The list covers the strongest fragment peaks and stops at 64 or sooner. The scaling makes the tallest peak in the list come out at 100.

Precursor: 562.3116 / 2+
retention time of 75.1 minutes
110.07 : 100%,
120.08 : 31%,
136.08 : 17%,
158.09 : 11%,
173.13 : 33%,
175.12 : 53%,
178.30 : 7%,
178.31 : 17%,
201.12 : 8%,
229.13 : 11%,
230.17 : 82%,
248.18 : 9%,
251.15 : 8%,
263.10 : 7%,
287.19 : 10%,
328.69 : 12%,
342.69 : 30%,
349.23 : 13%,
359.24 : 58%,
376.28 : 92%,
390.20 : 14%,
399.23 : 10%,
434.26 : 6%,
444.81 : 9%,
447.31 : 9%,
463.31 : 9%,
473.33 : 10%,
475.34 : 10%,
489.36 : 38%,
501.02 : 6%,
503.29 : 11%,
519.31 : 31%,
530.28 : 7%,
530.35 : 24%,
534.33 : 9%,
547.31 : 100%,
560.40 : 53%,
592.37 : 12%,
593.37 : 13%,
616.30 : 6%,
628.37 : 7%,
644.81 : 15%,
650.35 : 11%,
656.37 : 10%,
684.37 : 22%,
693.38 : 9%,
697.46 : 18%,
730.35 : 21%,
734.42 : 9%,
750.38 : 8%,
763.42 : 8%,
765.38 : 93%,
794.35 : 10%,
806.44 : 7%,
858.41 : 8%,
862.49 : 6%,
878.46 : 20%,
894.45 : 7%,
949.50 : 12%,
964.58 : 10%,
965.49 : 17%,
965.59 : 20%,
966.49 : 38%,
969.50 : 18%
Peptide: (+229.16)-C(+57.02)LFDLAR (0.99)
Calculated mass: 1122.6059 Da
Error: +2.5 ppm
Explained intensity: 30%
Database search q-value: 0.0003
Source protein: Katanin p60 ATPase-containing subunit A1 (AAA1, Q9SEX2)
Position in protein: 322-328
Neutral mass: 1122.609 Da
Fragment matches: 765.38 [b4] | 230.17 [intact tag] | 359.24 [y3] | 175.12 [y1] | 120.08 [immonium F] | 878.46 [b5] | 390.20 [b1] | 949.50 [b6] | 650.35 [b3] | 229.13 [y2-NH3] | 503.29 [b2] | 158.09 [y1-NH3] | 734.42 [y6]

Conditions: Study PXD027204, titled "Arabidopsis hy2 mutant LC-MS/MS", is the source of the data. Source organism: Arabidopsis thaliana. Experimental condition: strain: Col-4; material: seedlings; genotype: wild type; medium: half-strength Murashige and Skoog, 1% sucrose, agar; fraction: 5. The proteins were cleaved with trypsin. How were the spectra acquired? On Orbitrap Fusion Lumos, using HCD.